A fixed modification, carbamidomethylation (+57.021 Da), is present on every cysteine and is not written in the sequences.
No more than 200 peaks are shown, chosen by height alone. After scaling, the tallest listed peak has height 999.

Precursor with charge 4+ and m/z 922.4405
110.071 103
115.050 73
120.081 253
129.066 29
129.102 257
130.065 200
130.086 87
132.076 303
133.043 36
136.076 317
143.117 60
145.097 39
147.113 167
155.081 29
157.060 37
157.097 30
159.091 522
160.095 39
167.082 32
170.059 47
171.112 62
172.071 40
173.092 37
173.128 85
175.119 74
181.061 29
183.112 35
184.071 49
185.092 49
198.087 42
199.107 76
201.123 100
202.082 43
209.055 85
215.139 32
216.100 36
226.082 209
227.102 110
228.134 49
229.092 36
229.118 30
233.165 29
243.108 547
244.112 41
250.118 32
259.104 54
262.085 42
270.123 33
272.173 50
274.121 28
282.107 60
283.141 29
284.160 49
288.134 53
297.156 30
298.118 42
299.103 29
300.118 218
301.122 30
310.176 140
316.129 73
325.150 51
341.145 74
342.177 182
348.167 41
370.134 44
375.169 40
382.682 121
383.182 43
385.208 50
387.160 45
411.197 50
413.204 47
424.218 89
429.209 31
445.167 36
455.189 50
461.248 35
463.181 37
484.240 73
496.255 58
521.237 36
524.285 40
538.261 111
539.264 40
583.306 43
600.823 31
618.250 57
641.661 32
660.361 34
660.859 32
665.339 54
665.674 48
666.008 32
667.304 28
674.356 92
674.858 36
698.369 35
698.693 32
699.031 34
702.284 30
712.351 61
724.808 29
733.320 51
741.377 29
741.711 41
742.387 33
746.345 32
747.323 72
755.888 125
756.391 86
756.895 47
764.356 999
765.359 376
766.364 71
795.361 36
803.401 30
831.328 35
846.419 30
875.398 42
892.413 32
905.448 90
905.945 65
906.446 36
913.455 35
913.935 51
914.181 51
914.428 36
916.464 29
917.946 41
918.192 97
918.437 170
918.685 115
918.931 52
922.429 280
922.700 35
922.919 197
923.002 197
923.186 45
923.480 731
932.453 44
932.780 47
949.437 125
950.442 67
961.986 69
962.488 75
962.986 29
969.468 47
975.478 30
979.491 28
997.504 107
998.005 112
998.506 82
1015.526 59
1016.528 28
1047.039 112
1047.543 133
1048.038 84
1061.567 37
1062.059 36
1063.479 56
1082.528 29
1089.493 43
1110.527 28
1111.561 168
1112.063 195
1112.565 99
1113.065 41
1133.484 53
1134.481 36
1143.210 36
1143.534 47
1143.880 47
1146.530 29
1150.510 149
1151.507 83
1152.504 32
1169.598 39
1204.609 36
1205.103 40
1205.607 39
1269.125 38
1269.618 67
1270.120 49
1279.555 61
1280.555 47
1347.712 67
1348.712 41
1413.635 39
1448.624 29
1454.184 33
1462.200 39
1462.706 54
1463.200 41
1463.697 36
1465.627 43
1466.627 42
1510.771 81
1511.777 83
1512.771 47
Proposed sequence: NQVSLTCLVKGFYPSDIAVEWESNGQPENNYK
Assignment confidence: high, 99%
Other contenders: none found
Modifications: only the fixed ones; Error: -0.8 ppm; Share of listed intensity explained: 70%; Bond coverage: 23 of 31; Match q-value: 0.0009; Residues whose order the peaks leave open: N1-Q2, L5-V9, K10-G11, P14-D16
Explained peaks: 147.113 y1 +K, 310.176 y2 +Y, 424.218 y3 +N, 538.261 y4 +N, 667.304 y5 +E, 764.356 y6 +P, 382.682 y6++, 892.413 y7 +Q, 949.437 y8 +G, 1063.479 y9 +N, 1150.510 y10 +S, 1279.555 y11 +E, 1465.627 y12 +W, 733.320 y12++, 243.108 b2 +NQ, 342.177 b3 +V, 429.209 b4 +S, 1015.526 b9, 600.823 b11++ +KG, 1347.712 b12 +F, 674.356 b12++, 1510.771 b13 +Y, 755.888 b13++, 905.448 b16++ +PSD, 961.986 b17++ +I, 997.504 b18++ +A, 1047.039 b19++ +V, 1111.561 b20++ +E, 1204.609 b21++ +W, 1269.125 b22++ +E, 1462.200 b26++, 129.102 y1-H2O, 130.086 y1-NH3, 521.237 y4-NH3, 746.345 y6-H2O, 747.323 y6-NH3, 1133.484 y10-NH3, 724.808 y12-NH3++, 226.082 b2-NH3, 325.150 b3-NH3, 411.197 b4-H2O, 524.285 b5-H2O, 918.192 prec-NH3++++, 143.117 int AV-CO, 157.097 int PS-CO, 167.082 int PS-H2O, 171.112 int AV, 172.071 int NG, 173.128 int SL-CO, 183.112 int SL-H2O, 184.071 int SN-H2O, 185.092 int PS, 199.107 int PE-CO, 201.123 int SL, 202.082 int SN, 215.139 int LT, 227.102 int PE, 228.134 int QV, 229.092 int NN, 229.118 int DI, 259.104 int SNG, 262.085 int TC, 274.121 int CL, 282.107 int PSD-H2O, 283.141 int GQP, 288.134 int EW-CO, 298.118 int EW-H2O, 300.118 int PSD, 316.129 int EW, 341.145 int PEN, 375.169 int LTC, 387.160 int SNGQ, 413.204 int PSDI, 455.189 int PENN, 463.181 int YPSD, 484.240 int PSDIA, 496.255 int KGFY, 583.306 int PSDIAV, 618.250 int PENNY, 120.081 immonium F, 133.043 immonium C(cam), 136.076 immonium Y, 159.091 immonium W, 160.095 immonium W 13C, 244.112 b2 13C, 301.122 int PSD 13C, 383.182 y6++ 13C, 539.264 y4 13C, 674.858 b12++ 13C, 756.391 b13++ 13C, 756.895 b13++ 13C2, 765.359 y6 13C, 766.364 y6 13C2, 905.945 b16++ 13C, 906.446 b16++ 13C2, 918.437 prec-NH3++++ 13C, 918.685 prec-NH3++++ 13C2, 918.931 prec-NH3++++ 13C3, 950.442 y8 13C, 962.488 b17++ 13C, 962.986 b17++ 13C2, 998.005 b18++ 13C, 998.506 b18++ 13C2, 1016.528 b9 13C, 1047.543 b19++ 13C, 1048.038 b19++ 13C2, 1112.063 b20++ 13C, 1112.565 b20++ 13C2, 1113.065 b20++ 13C3, 1134.481 y10-NH3 13C, 1151.507 y10 13C, 1152.504 y10 13C2, 1205.103 b21++ 13C, 1205.607 b21++ 13C2, 1269.618 b22++ 13C, 1270.120 b22++ 13C2, 1280.555 y11 13C, 1348.712 b12 13C, 1462.706 b26++ 13C, 1463.200 b26++ 13C2, 1463.697 b26++ 13C3, 1466.627 y12 13C, 1511.777 b13 13C, 1512.771 b13 13C2

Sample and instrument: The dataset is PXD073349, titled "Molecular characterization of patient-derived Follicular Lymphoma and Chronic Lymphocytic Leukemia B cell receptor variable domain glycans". Sample: Homo sapiens. The sample: material: B cell receptor immunoglobulin (gel band); isotype: IgG. Enzyme used for proteolysis: trypsin. The mass spectrometer was Orbitrap Exploris 480.